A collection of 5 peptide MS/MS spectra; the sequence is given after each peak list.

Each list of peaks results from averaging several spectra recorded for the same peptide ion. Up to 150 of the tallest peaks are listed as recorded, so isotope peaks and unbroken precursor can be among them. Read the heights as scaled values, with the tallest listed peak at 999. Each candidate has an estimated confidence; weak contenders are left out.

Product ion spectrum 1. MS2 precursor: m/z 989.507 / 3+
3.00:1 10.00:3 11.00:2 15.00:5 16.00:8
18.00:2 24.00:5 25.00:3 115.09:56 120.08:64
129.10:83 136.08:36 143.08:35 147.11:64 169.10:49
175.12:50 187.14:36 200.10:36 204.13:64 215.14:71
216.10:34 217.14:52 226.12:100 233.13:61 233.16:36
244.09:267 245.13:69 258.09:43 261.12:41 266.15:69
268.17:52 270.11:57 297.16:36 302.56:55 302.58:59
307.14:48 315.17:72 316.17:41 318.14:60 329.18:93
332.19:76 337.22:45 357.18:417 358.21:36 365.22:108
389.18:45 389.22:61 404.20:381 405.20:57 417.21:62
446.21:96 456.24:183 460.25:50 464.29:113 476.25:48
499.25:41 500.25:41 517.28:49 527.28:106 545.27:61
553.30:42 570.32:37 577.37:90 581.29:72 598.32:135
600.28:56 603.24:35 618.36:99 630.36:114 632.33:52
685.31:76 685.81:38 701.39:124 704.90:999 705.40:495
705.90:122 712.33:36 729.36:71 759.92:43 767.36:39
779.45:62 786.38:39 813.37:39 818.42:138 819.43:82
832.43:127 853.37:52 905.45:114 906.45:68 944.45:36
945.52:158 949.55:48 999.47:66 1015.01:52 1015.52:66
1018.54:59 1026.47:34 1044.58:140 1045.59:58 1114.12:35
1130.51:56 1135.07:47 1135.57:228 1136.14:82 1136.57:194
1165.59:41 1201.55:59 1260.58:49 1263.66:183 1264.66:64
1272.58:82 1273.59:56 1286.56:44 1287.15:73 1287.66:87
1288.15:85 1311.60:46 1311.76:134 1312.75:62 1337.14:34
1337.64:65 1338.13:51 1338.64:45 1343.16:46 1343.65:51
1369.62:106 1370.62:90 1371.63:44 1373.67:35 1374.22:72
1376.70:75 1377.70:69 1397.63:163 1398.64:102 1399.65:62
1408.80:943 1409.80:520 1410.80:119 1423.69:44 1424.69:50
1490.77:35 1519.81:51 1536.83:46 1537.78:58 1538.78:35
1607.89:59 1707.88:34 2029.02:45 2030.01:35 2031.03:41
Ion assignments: a2 at 115.09, y1-H2O at 129.10, b2 at 143.08, y1 at 147.11, y2 at 204.13, b3-CH4SO at 226.12, internal PPA at 266.15, internal PAV at 268.17, internal AQP at 297.16, y4-NH3 at 315.17, internal LMA at 316.17, internal TLN at 329.18, y4 at 332.19, internal PPAV at 365.22, y5 at 460.25, internal PPAVV at 464.29, internal PPAVVL at 577.37, y7 at 630.36, y8 at 701.39, y15(2+) at 704.90, y15(2+) iso1 at 705.40, y15(2+) iso2 at 705.90, y9 at 832.43, y10 at 945.52, y11 at 1044.58, y11 iso1 at 1045.59, y15 at 1408.80, y15 iso1 at 1409.80, y15 iso2 at 1410.80, y17 at 1607.89
Possible sequences:
* AAM(+15.99)GEENQTLNLAAQPPAVVLMAGLQGAGK, 85%
* something else, 15%
Residues the ladder does not order: M3-A13, A14-Q15, P16-V19, G24-L25, G27-A28

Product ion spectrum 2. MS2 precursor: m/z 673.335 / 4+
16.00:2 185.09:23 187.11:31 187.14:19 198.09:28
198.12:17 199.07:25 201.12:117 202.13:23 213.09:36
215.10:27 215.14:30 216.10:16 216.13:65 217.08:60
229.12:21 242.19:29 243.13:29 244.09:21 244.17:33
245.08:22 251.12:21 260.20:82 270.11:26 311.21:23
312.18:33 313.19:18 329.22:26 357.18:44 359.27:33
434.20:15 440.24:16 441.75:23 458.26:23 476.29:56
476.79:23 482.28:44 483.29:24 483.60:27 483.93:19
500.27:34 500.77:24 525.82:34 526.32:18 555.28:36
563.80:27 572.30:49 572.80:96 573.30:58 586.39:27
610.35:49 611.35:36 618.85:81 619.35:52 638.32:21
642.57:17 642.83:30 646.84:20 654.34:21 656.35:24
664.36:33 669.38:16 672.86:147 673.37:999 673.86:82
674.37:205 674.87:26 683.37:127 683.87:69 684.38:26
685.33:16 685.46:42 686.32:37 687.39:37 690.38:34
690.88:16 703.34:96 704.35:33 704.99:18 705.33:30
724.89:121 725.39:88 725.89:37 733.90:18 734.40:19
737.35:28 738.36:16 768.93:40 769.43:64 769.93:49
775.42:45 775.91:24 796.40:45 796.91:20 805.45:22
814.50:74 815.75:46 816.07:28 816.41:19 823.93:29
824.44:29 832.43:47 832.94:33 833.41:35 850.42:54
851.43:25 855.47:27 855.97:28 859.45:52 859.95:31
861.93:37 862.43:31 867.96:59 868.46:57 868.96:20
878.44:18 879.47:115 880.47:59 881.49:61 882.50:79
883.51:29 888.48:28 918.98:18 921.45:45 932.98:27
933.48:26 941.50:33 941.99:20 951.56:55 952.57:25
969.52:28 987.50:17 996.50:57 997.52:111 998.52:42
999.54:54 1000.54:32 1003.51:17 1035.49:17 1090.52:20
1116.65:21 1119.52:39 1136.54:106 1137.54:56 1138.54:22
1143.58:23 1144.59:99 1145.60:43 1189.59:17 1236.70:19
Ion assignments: b2-H2O at 198.12, b2 at 216.13, y2-H2O at 242.19, y2 at 260.20, b3-H2O at 311.21, b3 at 329.22, internal LEN at 357.18, y3 at 359.27, b4 at 458.26, y8(2+) at 476.29, y8(2+) iso1 at 476.79, y9(2+) at 525.82, y9(2+) iso1 at 526.32, b5 at 572.30, y5 at 586.39, y11(2+) at 618.85, y11(2+) iso1 at 619.35, y12(2+) at 683.37, y12(2+) iso1 at 683.87, y12(2+) iso2 at 684.38, b6-H2O at 685.33, y6 at 685.46, b6-NH3 at 686.32, b6 at 703.34, b6 iso1 at 704.35, y7 at 814.50, b7 at 850.42, b7 iso1 at 851.43, b8 at 921.45, y8 at 951.56, y8 iso1 at 952.57, b9 at 1035.49, y11 at 1236.70
Possible sequences:
* SKLENMFANM(+15.99)T(+42.01)EGEVHEVNIVLK, 99%
Residues the ladder does not order: S1-K2, M10-T11, G13-E14, N19-I20, L22-K23

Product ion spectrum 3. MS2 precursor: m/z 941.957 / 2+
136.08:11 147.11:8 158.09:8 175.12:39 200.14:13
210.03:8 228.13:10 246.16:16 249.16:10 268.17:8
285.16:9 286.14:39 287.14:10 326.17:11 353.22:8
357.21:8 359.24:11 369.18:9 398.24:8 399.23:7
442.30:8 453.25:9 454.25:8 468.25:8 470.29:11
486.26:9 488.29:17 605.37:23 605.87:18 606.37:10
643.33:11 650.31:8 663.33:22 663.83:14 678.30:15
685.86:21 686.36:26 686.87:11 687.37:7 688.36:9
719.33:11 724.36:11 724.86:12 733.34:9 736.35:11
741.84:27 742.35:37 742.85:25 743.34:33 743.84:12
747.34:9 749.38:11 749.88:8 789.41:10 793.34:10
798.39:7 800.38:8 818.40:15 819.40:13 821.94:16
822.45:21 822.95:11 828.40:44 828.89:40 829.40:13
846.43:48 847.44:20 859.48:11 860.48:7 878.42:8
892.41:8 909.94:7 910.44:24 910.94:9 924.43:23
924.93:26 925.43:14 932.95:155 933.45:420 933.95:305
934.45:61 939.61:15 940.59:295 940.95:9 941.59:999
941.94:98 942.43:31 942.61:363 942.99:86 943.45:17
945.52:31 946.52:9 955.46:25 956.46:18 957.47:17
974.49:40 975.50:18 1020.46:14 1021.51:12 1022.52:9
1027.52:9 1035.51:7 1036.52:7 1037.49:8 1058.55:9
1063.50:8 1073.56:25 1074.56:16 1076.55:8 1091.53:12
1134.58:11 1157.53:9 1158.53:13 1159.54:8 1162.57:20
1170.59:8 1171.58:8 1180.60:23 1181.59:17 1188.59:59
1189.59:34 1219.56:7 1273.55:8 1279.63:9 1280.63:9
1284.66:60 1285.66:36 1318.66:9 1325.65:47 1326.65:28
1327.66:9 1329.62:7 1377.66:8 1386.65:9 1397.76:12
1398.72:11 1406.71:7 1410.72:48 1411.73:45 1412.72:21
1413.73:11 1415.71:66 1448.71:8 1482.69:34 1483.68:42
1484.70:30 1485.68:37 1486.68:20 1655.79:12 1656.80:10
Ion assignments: y1-NH3 at 158.09, y1 at 175.12, a2 at 200.14, b2 at 228.13, y2 at 246.16, b3 at 285.16, y3 at 359.24, b4 at 398.24, y4 at 488.29, y12(2+) at 663.33, y12(2+) iso1 at 663.83, b6-NH3 at 678.30, y6 at 688.36, y7 at 789.41, b7-NH3 at 793.34, y15(2+) at 828.40, y15(2+) iso1 at 828.89, y15(2+) iso2 at 829.40, y8 at 846.43, y8 iso1 at 847.44, b8-NH3 at 892.41, parent-H2O(2+) at 932.95, parent-NH3(2+) at 933.45, parent-NH3(2+) iso1 at 933.95, parent-NH3(2+) iso2 at 934.45, y9 at 974.49, y9 iso1 at 975.50, b9-NH3 at 1020.46, b9 at 1037.49, y10 at 1073.56, y10 iso1 at 1074.56, y11-H2O at 1170.59, y11-H2O iso1 at 1171.58, y11 at 1188.59, y11 iso1 at 1189.59, y12 at 1325.65, y12 iso1 at 1326.65, y12 iso2 at 1327.66, y13 at 1485.68, y13 iso1 at 1486.68, y15 at 1655.79, y15 iso1 at 1656.80
Possible sequences:
* QVGLC(+57.02)HS(+27.99)VQGTAEELAR, 99%
Residues the ladder does not order: Q1-V2, A12-E13

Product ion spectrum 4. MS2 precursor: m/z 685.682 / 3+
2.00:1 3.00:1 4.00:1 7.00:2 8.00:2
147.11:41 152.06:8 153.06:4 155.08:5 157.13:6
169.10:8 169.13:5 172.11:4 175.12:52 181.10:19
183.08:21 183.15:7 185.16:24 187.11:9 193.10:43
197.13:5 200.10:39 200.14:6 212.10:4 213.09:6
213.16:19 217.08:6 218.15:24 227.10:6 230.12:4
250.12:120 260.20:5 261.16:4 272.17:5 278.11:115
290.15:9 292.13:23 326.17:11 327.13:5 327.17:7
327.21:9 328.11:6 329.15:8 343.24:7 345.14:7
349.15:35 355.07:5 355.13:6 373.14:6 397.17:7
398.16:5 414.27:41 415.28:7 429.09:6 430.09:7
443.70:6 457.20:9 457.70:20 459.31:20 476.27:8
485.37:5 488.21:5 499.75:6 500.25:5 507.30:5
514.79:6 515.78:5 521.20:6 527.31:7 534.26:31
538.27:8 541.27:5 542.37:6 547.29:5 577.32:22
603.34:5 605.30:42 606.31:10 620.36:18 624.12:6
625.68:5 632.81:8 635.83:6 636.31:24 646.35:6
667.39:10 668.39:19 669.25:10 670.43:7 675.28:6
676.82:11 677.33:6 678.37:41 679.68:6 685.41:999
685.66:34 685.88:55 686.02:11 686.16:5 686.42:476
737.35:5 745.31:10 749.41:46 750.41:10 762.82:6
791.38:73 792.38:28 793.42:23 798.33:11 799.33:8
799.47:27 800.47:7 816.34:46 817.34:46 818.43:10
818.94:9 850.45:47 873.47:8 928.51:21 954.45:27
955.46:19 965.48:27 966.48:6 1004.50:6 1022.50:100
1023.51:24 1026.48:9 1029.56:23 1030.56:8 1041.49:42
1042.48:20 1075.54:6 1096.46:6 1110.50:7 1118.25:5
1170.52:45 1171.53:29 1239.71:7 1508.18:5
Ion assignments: y1 at 147.11, y2-H2O at 200.14, y2 at 218.15, b2 at 292.13, y6-NH3(2+) at 327.21, internal HGMA at 397.17, y4 at 414.27, y4 iso1 at 415.28, b8(2+) at 457.20, internal TQ(+0.98)EQ at 488.21, y5 at 542.37, y11(2+) at 620.36, y6 at 670.43, parent-H2O(3+) at 679.68, b6 at 745.31, b7-H2O at 798.33, b7-NH3 at 799.33, y7 at 799.47, y7 iso1 at 800.47, b7 at 816.34, b7 iso1 at 817.34, y15(2+) at 818.43, y15(2+) iso1 at 818.94, y8 at 928.51, b9 at 1026.48, y9 at 1029.56, y9 iso1 at 1030.56, b10-NH3 at 1110.50, y11 at 1239.71
Possible sequences:
* YQQHGMAPLTQ(+0.98)EQKPVAK, 99%
Residues the ladder does not order: Y1-Q2, H4-M6, P15-V16

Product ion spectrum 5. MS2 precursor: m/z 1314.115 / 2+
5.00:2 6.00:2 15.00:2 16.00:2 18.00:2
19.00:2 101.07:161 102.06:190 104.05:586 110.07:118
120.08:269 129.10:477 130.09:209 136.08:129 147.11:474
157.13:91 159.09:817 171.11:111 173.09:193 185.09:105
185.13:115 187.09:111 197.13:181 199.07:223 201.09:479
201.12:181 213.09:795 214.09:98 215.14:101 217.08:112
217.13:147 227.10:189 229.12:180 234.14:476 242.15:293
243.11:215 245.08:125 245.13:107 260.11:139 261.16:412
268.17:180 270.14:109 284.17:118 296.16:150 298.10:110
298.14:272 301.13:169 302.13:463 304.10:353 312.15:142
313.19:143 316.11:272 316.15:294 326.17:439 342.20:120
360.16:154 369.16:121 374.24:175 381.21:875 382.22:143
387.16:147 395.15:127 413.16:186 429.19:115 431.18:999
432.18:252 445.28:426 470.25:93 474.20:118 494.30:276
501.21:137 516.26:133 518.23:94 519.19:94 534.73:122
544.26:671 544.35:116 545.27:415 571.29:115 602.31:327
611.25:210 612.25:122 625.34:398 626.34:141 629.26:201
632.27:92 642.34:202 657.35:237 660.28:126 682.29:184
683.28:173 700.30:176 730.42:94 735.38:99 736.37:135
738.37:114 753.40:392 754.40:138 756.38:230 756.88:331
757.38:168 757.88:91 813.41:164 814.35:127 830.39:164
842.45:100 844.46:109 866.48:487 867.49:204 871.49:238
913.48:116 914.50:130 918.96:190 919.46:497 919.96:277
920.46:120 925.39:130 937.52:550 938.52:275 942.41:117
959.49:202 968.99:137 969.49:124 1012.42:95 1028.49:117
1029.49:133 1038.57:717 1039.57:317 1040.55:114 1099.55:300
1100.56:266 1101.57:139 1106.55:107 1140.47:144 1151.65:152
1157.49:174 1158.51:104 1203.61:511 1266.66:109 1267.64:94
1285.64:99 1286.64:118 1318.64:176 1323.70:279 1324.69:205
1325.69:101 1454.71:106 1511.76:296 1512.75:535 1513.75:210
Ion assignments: Q immonium at 101.07, a1 at 102.06, M immonium at 104.05, F immonium at 120.08, y1-H2O at 129.10, y1-NH3 at 130.09, y1 at 147.11, W immonium at 159.09, a2 at 173.09, b2 at 201.09, y2 at 234.14, internal ALQ at 313.19, y3 at 381.21, y3 iso1 at 382.22, b3 at 387.16, internal WNQ at 429.19, y4 at 494.30, b4 at 501.21, b5-H2O at 611.25, b5-H2O iso1 at 612.25, y5 at 625.34, y5 iso1 at 626.34, b5 at 629.26, b6-H2O at 682.29, b6-NH3 at 683.28, b6 at 700.30, y6-H2O at 735.38, y6-NH3 at 736.37, y6 at 753.40, y6 iso1 at 754.40, b7 at 814.35, y7 at 866.48, y7 iso1 at 867.49, y8 at 937.52, y8 iso1 at 938.52, b8 at 942.41, b9-NH3 at 1012.42, y9 at 1038.57, y9 iso1 at 1039.57, b11-NH3 at 1140.47, y10 at 1151.65, b11 at 1157.49, b11 iso1 at 1158.51, y12 at 1323.70, y12 iso1 at 1324.69, y12 iso2 at 1325.69
Possible sequences:
* EAWNQANQSGAM(+15.99)GDLTALQMIFSK, 99%
Residues the ladder does not order: E1-A2, S9-A11, G13-D14

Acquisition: Derived from Escherichia coli. Fragmentation type: HCD.